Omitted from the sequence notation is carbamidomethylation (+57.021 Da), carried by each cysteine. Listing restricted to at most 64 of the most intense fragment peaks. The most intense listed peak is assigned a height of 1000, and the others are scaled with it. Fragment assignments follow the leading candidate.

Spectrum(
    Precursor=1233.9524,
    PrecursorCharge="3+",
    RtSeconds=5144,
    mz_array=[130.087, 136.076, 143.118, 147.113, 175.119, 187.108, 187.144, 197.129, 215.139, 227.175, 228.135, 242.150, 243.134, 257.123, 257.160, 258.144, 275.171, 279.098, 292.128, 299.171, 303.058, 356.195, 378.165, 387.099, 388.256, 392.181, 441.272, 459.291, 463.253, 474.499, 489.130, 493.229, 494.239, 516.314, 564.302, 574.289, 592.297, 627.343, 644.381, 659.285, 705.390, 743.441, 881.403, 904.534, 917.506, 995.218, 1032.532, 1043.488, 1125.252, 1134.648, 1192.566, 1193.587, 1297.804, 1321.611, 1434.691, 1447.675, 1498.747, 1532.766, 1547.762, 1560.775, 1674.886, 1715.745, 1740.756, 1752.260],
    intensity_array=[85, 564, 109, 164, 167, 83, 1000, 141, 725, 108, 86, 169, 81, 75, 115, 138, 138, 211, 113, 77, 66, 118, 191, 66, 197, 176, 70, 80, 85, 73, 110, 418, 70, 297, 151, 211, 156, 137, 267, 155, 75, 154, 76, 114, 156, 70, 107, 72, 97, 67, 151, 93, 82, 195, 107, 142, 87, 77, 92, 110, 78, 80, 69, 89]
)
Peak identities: 130.087 is y1-NH3, 136.076 is immonium Y, 147.113 is y1, 187.108 is internal VS, 187.144 is a2, 197.129 is b2-H2O, 215.139 is b2, 227.175 is internal IL, 228.135 is internal VQ, 242.150 is internal LQ, 243.134 is internal LE, 257.123 is internal QGA, 257.160 is y2-H2O, 258.144 is y2-NH3, 275.171 is y2, 279.098 is internal YD, 292.128 is internal SGF, 299.171 is internal GLQ, 356.195 is internal VQGA, 378.165 is internal YDV, 388.256 is y3, 392.181 is internal LYD, 441.272 is internal DVIL, 459.291 is y4, 493.229 is b4, 516.314 is y5, 564.302 is a5, 574.289 is b5-H2O, 592.297 is b5, 627.343 is y6-NH3, 743.441 is y7, 917.506 is y9, 1032.532 is y10, 1192.566 is y11, 1321.611 is y12, 1434.691 is y13, 1547.762 is y14
Sequence: TLYDVILYGLQEHSEVSGFLLECDSSVQGALQK as its M+1 isotope (confidence 0.90)
Elemental formula: C164H256N40O55S | Monoisotopic mass: 3697.8185 Da | Explained intensity: 73% | From protein: Iron-sulfur cluster assembly factor IBA57, mitochondrial (IBA57, Q5T440) | Location: 106-138 | Species: Homo sapiens

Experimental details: Species: Homo sapiens. Sample conditions: clinical group: histologically normal; time: fetal; material: gut; extract: SDS-PAGE gel protein fractionation; method: gel fractionation, LTQ Orbitrap Velos; fraction: 17. The protease used was trypsin. Precursor fragmentation: HCD.